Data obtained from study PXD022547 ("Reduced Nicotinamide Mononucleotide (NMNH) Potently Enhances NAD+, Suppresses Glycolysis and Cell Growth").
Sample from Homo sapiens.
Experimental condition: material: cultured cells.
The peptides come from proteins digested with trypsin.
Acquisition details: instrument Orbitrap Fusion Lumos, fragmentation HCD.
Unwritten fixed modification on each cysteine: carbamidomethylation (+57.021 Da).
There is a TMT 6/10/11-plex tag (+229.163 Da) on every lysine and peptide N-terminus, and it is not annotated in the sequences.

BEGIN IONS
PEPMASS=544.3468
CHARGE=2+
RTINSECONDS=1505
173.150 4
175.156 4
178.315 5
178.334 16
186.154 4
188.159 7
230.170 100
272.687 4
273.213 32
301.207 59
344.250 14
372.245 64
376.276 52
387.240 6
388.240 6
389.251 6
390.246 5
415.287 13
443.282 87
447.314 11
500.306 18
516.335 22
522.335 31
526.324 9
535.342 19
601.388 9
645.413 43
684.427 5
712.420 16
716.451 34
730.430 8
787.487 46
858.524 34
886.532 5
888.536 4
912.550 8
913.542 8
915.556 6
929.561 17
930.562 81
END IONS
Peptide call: AAATPAK (very strong, 98%)
Modifications: only the fixed ones; Elemental formula: C43[13C]8H88N10[15N]2O13; Monoisotopic mass: 1086.6803 Da; Matched intensity: 66%; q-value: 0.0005; Measured neutral mass: 1086.679 Da
Interpreted peaks:
intact tag 230.170
a1 273.213
b1 301.207
a2 344.250
b2 372.245
y1 376.276
a3 415.287
b3 443.282
y2 447.314
b4-H2O 526.324
parent-H2O^2 535.342
y4 645.413
a6 684.427
b6 712.420
y5 716.451
y6 787.487